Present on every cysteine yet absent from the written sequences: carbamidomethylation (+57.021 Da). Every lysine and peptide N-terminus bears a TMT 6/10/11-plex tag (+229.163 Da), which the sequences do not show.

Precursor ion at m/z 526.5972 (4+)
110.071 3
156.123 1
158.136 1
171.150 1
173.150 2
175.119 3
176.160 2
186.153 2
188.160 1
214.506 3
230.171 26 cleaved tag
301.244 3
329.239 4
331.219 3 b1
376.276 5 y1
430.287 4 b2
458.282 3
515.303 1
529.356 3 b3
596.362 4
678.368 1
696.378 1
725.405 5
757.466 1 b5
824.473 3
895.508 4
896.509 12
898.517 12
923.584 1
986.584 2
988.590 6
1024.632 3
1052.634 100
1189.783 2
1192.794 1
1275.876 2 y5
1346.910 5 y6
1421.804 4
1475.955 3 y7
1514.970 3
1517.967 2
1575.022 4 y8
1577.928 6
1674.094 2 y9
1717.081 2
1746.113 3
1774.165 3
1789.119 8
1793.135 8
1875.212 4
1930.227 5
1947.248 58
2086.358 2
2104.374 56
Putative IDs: {"TVVVEAGKKQK": "probable"}
PTMs: only the fixed ones
Molecular formula: C84[13C]16H175N19[15N]4O24
Calculated mass: 2102.3599 Da
Error: -0.1 ppm
Intensity explained: 14%
Backbone bonds with an ion: 7 of 10
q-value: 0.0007
Organism: Homo sapiens
Neutral mass: 2102.360 Da

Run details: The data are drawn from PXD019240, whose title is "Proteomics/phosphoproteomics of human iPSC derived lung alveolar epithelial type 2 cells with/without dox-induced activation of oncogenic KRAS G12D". The analysed material came from Homo sapiens. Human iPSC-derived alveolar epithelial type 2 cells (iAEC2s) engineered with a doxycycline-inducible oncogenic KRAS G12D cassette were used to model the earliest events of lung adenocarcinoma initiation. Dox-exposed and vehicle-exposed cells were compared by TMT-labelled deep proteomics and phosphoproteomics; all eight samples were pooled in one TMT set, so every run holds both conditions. Sample details: strain: iPSC line with NKX2-1 GFP and SFTPC tdTomato reporters; material: iPSC-derived alveolar epithelial type 2 cells; genotype: doxycycline-inducible KRAS G12D in AAVS1; extract: whole proteome; tmt mix: doxycycline vs vehicle. Protein digestion was performed with trypsin. Mass spectrometer: Q Exactive HF-X. Processing: isotope clusters collapsed and converted to charge 1; other peaks left as measured.